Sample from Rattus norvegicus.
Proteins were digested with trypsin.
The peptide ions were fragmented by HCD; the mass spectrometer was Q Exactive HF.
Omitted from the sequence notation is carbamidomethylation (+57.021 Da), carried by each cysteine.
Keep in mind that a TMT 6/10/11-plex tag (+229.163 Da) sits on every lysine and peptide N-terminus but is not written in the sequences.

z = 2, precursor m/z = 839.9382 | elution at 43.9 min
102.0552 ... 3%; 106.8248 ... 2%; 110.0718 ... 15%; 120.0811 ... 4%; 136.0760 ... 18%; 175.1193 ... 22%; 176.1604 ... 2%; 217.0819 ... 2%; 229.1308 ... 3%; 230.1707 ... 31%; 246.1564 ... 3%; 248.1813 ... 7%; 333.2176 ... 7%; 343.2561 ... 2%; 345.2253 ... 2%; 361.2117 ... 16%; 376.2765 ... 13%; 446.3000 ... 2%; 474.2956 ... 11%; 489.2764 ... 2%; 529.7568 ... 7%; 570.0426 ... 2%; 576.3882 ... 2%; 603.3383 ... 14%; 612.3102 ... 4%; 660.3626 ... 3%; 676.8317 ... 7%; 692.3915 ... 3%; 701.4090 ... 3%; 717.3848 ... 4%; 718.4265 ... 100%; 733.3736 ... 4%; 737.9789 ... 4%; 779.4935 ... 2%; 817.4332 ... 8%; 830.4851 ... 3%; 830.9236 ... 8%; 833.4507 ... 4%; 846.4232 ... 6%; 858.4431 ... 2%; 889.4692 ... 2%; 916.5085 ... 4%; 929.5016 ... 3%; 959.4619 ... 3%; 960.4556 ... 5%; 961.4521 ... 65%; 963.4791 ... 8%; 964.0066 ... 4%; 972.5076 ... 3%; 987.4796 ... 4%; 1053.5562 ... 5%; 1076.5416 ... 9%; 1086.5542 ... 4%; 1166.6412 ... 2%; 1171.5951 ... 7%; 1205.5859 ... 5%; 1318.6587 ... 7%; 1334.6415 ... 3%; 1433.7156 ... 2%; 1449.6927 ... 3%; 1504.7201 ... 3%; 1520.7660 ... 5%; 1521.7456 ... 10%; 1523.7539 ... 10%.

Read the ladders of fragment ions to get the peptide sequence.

Precursor record: m/z 839.9382 | charge 2+ | neutral mass 1677.862 Da.

y ladder, starting at 19.018 for water plus a proton, read from the C-terminus:
y1 175.1193: +156.1015 = R
y2 246.1564: +71.0371 = A
y3 345.2253: +99.0689 = V
y 718.4265: +373.2012 = a stretch that the mass alone does not identify
y 833.4507: +115.0242 = D
y 1076.5416: +243.0909 = possibly D + Q, or E + N, or G + W
y 1205.5859: +129.0443 = E
y 1318.6587: +113.0728 = L/I
Step from the final y ion to the whole peptide (MH+): 360.21 = M with the terminal +229.16

b ladder as read from the N-terminus, with a proton (1.007) as the base:
b1 361.2117: +360.2044 = M with the terminal +229.16
b2 474.2956: +113.0839 = L/I
b3 603.3383: +129.0427 = E
b4 660.3626: +57.0243 = G
b5 717.3848: +57.0222 = G
b6 846.4232: +129.0384 = E
b7 961.4521: +115.0289 = D
b9 1171.5951: +210.1430 = possibly L/I + P
b10 1334.6415: +163.0464 = Y
b11 1433.7156: +99.0741 = V
From the last b ion up to MH+ less water: 227.14 = possibly A + R, or L/I + N, or Q + V

That gives MLEGGED[210.1430 Da]YVAR; these steps do not settle the rest. L = Leu or Ile.

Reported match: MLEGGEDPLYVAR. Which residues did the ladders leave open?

The gap of 210.1430 is PL, calculated 210.137.
The whole peptide comes to 1677.860 Da, against 1677.862 measured.

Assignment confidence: 0.99
Fragment assignments: y6 718.4265, b7 961.4521, tag ion 230.1707, y1 175.1193, imm Y 136.0760, b1 361.2117, b3 603.3383, b2 474.2956, y10 1076.5416, p-H2O(2+) 830.9236, y12 1318.6587, b9 1171.5951, a1 333.2176, b6 846.4232, y11 1205.5859, b5 717.3848, y7 833.4507, y2 246.1564, b4 660.3626, b10 1334.6415, y6-NH3 701.4090, imm E 102.0552, y2-NH3 229.1308, a2 446.3000, b11 1433.7156, y3 345.2253